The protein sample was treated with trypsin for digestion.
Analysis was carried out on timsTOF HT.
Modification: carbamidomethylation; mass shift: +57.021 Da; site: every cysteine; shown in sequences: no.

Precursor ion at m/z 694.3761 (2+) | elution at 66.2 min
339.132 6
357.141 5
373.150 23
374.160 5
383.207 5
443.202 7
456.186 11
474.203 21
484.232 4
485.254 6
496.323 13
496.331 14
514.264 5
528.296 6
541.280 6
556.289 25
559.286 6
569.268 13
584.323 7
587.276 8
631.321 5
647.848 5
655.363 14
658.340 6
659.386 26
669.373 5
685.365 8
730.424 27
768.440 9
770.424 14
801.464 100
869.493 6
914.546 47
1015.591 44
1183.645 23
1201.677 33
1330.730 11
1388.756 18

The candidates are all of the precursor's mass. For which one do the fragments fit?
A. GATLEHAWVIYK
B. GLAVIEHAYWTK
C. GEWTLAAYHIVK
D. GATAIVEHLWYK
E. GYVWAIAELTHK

Answer: C (GEWTLAAYHIVK). A count of matched b and y ions gives 1 for A, 1 for B, 10 for C, 1 for D and 2 for E.

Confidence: 99%
Annotation: 373.150 (b3), 443.202 (internal AAYH), 456.186 (b4-H2O), 474.203 (b4), 496.323 (y4), 559.286 (a5), 569.268 (b5-H2O), 587.276 (b5), 659.386 (y5), 685.365 (prec-H2O++), 730.424 (y6), 801.464 (y7), 914.546 (y8), 1015.591 (y9), 1201.677 (y10)